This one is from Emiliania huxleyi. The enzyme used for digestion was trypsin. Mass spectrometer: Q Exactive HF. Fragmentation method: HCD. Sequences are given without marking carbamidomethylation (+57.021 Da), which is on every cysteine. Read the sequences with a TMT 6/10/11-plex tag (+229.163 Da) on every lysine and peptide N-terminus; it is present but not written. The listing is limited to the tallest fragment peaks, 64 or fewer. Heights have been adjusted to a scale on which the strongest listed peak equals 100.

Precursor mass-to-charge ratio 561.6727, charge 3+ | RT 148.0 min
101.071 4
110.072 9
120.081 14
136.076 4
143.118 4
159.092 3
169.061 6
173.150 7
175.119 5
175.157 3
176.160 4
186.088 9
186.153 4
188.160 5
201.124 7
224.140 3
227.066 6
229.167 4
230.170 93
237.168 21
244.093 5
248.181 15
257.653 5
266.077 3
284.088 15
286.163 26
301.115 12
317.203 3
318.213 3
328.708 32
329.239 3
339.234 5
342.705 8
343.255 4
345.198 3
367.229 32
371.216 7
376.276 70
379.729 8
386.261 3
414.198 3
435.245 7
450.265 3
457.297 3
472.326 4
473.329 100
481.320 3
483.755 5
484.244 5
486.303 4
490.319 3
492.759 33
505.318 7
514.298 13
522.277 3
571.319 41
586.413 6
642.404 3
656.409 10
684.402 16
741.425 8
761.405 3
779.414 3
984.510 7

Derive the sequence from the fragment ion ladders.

The precursor appears at m/z 561.6727 with charge 3+; its neutral mass is 1681.996 Da.

The y series goes from the C-terminus, and its starting value is water plus a proton (19.018):
y1 376.276: +357.258 = K(+229.16)
y2 473.329: +97.053 = P
y3 586.413: +113.084 = L/I
Going from the last y ion to the whole peptide (MH+): 1096.59 = residues left unassigned

b series, N-terminal residue first, counted from a proton (1.007):
b1 367.229: +366.222 = H with the terminal +229.16
b2 514.298: +147.069 = F
b3 571.319: +57.021 = G
b4 684.402: +113.083 = L/I
b5 741.425: +57.023 = G
b7 984.510: +243.085 = a gap that fits D + Q, or E + N, or G + W (order open)

b 984.510 plus y 586.413 differs from the neutral mass plus two protons by 113.09 = L/I

From these steps alone: HFGLG[243.085]LLPK. Any L could be I.

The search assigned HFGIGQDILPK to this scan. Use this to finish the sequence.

Gap 243.085 -> QD (243.086)
The whole peptide comes to 1681.992 Da, against 1681.996 measured.

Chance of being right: 99%
Fragment ions: y_1 (376.276), y_2 (473.329), y_2^2 (237.168), y_3 (586.413), b_1 (367.229), b_2 (514.298), b_2^2 (257.653), b_3 (571.319), b_3^2 (286.163), b_4 (684.402), b_4^2 (342.705), b_5 (741.425), b_5^2 (371.216), b_6^2 (435.245), b_7 (984.510), b_7^2 (492.759), b_7-H2O^2 (483.755), b_7-NH3^2 (484.244), a_1 (339.234), a_2 (486.303), a_4 (656.409), GQ internal (186.088), QD internal (244.093), GQD internal (301.115), IGQD internal (414.198), immonium Q (101.071), immonium H (110.072), immonium F (120.081), cleaved tag (230.170)